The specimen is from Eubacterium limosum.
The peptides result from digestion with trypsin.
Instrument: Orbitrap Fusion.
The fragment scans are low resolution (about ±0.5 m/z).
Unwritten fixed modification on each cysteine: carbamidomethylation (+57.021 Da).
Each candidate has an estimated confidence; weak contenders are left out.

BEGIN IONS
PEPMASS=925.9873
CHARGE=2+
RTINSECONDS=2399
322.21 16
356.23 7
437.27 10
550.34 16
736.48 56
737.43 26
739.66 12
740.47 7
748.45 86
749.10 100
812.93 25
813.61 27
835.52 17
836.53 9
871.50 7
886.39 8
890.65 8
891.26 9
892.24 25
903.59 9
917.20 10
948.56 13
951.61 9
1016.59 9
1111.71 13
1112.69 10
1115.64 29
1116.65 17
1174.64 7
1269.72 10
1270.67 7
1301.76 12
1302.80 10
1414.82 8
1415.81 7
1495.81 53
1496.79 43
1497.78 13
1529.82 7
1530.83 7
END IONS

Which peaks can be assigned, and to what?
322.21: y2+ | 437.27: y3+ | 550.34: y4+ | 736.48: y5+ | 835.52: y6+ | 948.56: y7+ | 1111.71: y8+ | 1269.72: y10+ | 1495.81: y12+ | 748.45: y12++ | 812.93: y13++ | 356.23: b3+ | 740.47: b7+ | 903.59: b8+ | 1016.59: b9+ | 1115.64: b10+ | 1301.76: b11+ | 1414.82: b12+ | 1529.82: b13+ | 739.66: y12-H2O++ | 917.20: precursor-H2O++ | 737.43: y5+ isotope | 836.53: y6+ isotope | 1112.69: y8+ isotope | 1116.65: b10+ isotope | 1270.67: y10+ isotope | 1302.80: b11+ isotope | 1415.81: b12+ isotope | 1496.79: y12+ isotope | 1530.83: b13+ isotope

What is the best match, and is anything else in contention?
LIEPEGTYLVWLDFR
Conf.: near certain

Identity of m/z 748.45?
m/z 748.45 is y12++: the last 12 residues (PEGTYLVWLDFR), charge 2+.

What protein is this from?
cysteine-S-conjugate beta-lyase (B2M23_08260, A0AAC9W309), residues 317 to 331; it is shared, with other genes numbering 1.